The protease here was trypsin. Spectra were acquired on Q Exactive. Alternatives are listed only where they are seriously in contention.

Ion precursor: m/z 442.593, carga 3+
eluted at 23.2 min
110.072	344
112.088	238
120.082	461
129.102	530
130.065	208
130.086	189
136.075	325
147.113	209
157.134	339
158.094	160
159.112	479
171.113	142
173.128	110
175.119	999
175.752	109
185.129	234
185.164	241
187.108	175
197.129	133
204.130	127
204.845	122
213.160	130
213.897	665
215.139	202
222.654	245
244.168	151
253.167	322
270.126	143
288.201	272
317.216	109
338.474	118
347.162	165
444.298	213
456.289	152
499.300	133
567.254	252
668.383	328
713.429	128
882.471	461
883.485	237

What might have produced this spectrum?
{"SVLRPDVDLRR": "99%"}

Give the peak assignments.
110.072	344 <unassigned>
112.088	238 <imm. R-NH3>
120.082	461 <unassigned>
129.102	530 <unassigned>
130.065	208 <unassigned>
130.086	189 <unassigned>
136.075	325 <unassigned>
147.113	209 <unassigned>
157.134	339 <unassigned>
158.094	160 <y(1)-NH3>
159.112	479 <a(2)>
171.113	142 <unassigned>
173.128	110 <unassigned>
175.119	999 <y(1)>
175.752	109 <unassigned>
185.129	234 <unassigned>
185.164	241 <unassigned>
187.108	175 <b(2)>
197.129	133 <unassigned>
204.130	127 <unassigned>
204.845	122 <unassigned>
213.160	130 <unassigned>
213.897	665 <unassigned>
215.139	202 <unassigned>
222.654	245 <y(3)²⁺>
244.168	151 <unassigned>
253.167	322 <unassigned>
270.126	143 <unassigned>
288.201	272 <unassigned>
317.216	109 <unassigned>
338.474	118 <unassigned>
347.162	165 <unassigned>
444.298	213 <y(3)>
456.289	152 <b(4)>
499.300	133 <unassigned>
567.254	252 <unassigned>
668.383	328 <b(6)>
713.429	128 <unassigned>
882.471	461 <b(8)>
883.485	237 <unassigned>

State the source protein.
Phenolphthiocerol/phthiocerol polyketide synthase subunit E (ppsE, P9WQE1), residues 1299 to 1309.